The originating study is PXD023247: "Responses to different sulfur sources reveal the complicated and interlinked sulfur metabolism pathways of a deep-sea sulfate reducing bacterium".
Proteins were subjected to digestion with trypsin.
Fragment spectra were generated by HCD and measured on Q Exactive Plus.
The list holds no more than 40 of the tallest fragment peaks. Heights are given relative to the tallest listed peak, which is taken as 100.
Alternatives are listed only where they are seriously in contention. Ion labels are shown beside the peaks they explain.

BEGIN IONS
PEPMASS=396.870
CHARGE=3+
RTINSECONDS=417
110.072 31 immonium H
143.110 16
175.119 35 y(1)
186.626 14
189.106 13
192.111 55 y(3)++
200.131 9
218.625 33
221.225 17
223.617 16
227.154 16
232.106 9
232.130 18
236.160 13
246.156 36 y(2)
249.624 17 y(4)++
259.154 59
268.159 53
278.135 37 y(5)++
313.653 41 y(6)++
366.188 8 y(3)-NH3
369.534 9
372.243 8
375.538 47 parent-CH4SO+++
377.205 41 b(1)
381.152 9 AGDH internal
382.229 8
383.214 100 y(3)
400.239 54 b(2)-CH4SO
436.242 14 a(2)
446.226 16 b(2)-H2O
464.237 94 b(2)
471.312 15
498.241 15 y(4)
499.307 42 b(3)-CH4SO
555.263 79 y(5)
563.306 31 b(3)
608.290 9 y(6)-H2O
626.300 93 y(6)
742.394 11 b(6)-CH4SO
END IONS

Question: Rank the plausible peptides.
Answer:
- (tmt)-M(ox)SVAGDHAR (0.99)

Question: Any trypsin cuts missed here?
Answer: Zero.

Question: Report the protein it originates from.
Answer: Sirohydrochlorin cobaltochelatase (E8L03_07730, A0ABX6NDZ4), residues 246 to 254; it is shared, with other genes numbering 1.